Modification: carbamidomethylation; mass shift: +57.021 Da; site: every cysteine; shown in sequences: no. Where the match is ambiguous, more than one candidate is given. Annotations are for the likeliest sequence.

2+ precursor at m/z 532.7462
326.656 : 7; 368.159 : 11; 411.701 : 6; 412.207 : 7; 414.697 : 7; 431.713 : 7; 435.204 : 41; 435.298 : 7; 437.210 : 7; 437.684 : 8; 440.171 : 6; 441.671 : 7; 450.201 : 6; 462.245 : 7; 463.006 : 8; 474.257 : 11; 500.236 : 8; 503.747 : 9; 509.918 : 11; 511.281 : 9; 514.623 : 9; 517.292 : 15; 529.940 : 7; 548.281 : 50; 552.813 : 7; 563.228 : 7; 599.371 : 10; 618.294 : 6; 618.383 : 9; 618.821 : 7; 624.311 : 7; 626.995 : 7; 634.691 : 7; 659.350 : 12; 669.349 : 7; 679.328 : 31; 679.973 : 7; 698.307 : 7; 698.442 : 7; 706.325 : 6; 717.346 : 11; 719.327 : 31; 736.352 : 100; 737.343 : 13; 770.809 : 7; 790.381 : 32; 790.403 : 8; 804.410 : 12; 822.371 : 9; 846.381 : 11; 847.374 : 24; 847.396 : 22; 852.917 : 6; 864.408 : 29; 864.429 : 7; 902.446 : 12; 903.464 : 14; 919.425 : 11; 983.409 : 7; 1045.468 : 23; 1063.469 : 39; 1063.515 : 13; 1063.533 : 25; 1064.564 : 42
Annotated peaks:
b4-H2O	368.16
y3	435.20
y4	548.28
y5	679.33
y6-NH3	719.33
y6	736.35
y7-H2O	846.38
y7-NH3	847.37
y7	864.41
Candidates:
- EAQGMLEMR 0.99
Chemical formula: C42H73N13O15S2 | Monoisotopic mass: 1063.4791 Da | Bonds covered: 5 of 8 | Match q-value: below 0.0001 | Observed mass: 1063.478 Da | Order not fixed by the main ion series: E1-A2, E7-R9

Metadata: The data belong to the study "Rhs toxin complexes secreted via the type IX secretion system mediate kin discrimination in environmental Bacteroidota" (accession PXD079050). Sample species: Chryseobacterium nematophagum. Sample details: material: culture supernatant (secreted proteins); time: overnight culture; extract: TCA precipitation. Proteins were cut into peptides with trypsin. Mass spectrometer used: timsTOF HT.